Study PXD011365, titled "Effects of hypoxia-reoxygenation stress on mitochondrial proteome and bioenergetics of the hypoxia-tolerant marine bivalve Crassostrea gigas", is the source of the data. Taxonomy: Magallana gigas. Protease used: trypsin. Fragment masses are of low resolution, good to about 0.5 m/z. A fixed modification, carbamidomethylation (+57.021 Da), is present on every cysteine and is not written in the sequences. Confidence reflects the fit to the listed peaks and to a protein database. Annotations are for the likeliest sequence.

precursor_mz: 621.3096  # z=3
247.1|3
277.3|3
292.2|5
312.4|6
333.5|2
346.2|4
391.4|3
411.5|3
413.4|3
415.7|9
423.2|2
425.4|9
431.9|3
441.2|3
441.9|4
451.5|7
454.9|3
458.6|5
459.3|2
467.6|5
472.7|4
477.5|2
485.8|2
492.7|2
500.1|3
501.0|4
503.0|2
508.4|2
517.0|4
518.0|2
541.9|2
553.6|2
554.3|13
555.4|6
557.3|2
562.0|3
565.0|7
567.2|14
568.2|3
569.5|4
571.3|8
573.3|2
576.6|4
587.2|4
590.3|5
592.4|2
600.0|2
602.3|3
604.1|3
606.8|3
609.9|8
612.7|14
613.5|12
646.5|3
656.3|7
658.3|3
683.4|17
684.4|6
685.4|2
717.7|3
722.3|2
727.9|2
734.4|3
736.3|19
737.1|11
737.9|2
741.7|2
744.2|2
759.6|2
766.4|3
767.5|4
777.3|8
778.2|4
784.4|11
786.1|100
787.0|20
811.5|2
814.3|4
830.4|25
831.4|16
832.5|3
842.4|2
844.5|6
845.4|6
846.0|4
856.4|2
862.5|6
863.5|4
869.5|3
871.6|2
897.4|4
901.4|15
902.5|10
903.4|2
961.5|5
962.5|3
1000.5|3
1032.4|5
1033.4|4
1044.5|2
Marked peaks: 786.1 y13(2+), 830.4 y6, 736.3 y12(2+), 683.4 y5, 831.4 y6 13C, 901.4 y7, 567.2 y14(3+), 554.3 y4, 902.5 y7 13C, 415.7 y6(2+) or y10(3+), 425.4 y3, 862.5 b7, 312.4 y2, 555.4 y4 13C, 684.4 y5 13C, 292.2 b2, 961.5 b8, 863.5 b7 13C, 962.5 b8 13C, 391.4 b3, 1000.5 y8, 734.4 b6
ID: YKVNNDQVAFEELHR
How sure: 0.99
Competing matches: nothing close
Mods: none; Formula: C82H124N24O26; Calculated mass: 1860.9119 Da; Error: -2.6 ppm; Intensity explained: 48%; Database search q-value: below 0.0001; Order taken from the database: N4-D6, H14-R15